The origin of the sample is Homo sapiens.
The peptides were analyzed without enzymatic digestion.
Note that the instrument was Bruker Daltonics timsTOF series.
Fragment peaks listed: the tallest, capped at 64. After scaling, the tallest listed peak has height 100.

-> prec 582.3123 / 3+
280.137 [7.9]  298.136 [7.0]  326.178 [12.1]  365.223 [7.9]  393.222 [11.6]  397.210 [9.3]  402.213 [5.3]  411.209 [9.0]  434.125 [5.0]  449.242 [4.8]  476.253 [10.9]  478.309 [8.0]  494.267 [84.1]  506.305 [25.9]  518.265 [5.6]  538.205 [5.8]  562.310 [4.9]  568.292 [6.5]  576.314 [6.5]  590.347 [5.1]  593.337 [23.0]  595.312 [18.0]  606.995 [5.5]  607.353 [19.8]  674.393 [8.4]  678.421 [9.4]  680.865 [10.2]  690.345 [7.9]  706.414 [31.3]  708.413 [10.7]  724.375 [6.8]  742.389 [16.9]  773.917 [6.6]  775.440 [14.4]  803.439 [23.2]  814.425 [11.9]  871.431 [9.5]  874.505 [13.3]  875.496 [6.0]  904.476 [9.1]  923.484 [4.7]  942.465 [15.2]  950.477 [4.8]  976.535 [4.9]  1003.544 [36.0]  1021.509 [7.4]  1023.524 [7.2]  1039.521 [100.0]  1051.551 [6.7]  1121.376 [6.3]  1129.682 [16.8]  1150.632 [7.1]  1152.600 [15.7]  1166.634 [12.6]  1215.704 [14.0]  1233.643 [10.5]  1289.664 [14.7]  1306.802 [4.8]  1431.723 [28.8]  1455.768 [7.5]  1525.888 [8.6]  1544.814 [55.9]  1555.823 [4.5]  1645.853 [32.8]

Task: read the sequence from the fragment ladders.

For precursor m/z 582.3123 and charge 3+: neutral mass 1743.915 Da.

y series, reading in from the C-terminus, initial value water plus a proton (19.018):
y 326.178: +307.160 = residues not identified by this step
y 397.210: +71.032 = A
y 494.267: +97.057 = P
y 595.312: +101.045 = T
y 742.389: +147.077 = F
y 871.431: +129.042 = E
y 942.465: +71.034 = A
y 1039.521: +97.056 = P
y 1152.600: +113.079 = L/I
y 1289.664: +137.064 = H
y 1431.723: +142.059 = tentatively A + A
y 1544.814: +113.091 = L/I
y 1645.853: +101.039 = T
Going from the last y ion to the whole peptide (MH+): 99.07 = V

The b-ion series, read from the N-terminus, with a start of 1.007 (one proton):
b 593.337: +592.330 = residues not identified by this step
b 706.414: +113.077 = L/I
b 874.505: +168.091 = possibly A + P (order not shown)
b 1003.544: +129.039 = E
b 1150.632: +147.088 = F

What the steps support is VTL<142.059>HLPAEFTPA<307.160>; they leave the rest open. Leu and Ile weigh the same, so both are written L.

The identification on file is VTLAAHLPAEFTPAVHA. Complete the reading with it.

142.059: AA, 142.074 by calculation
307.160: VHA, 307.164 by calculation
Whole peptide: calculated 1743.931 Da, measured 1743.915.

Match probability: 99%
Assignments:
  326.178 y3
  397.210 y4
  494.267 y5
  595.312 y6
  742.389 y7
  871.431 y8
  942.465 y9
  1039.521 y10
  1152.600 y11
  1289.664 y12
  680.865 y13(2+)
  1431.723 y14
  1544.814 y15
  1645.853 y16
  593.337 b6
  706.414 b7
  874.505 b9
  1003.544 b10
  1150.632 b11
  724.375 y7-H2O
  1021.509 y10-H2O
  814.425 y16-H2O(2+)
  393.222 b8-H2O(2+)
  1233.643 b12-H2O
  678.421 a7
  576.314 prec-H2O(3+)
  280.137 int AAH
  298.136 int PAE
  875.496 b9 isotope